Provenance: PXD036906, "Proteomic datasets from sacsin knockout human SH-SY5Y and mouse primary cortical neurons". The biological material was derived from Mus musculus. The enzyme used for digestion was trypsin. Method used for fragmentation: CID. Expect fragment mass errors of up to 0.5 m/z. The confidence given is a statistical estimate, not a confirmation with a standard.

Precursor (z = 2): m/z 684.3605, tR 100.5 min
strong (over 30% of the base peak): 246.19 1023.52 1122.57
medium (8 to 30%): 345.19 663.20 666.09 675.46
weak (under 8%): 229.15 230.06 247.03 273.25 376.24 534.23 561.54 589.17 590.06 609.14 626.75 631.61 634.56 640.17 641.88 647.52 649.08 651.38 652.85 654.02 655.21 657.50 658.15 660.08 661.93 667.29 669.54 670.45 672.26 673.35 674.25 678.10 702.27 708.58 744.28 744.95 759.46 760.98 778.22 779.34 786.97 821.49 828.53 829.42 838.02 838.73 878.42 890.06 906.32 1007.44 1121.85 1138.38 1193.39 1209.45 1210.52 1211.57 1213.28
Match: (tmt)-DPFLGFTDAR
Confidence: firm
Other contenders: none
Formula: C60[13C]4H95N14[15N]O18 | Intensity explained: 67% | Bonds covered: 8 of 9 | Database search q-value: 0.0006 | Neutral mass: 1366.706 Da
Peak annotations: y2 246.19, b1 345.19, b3 589.17, b3+i 590.06, y6 666.09, a4 674.25, p-H2O^2 675.46, b4 702.27, b5 759.46, b6 906.32, b7 1007.44, y9 1023.52, b8 1122.57, b9 1193.39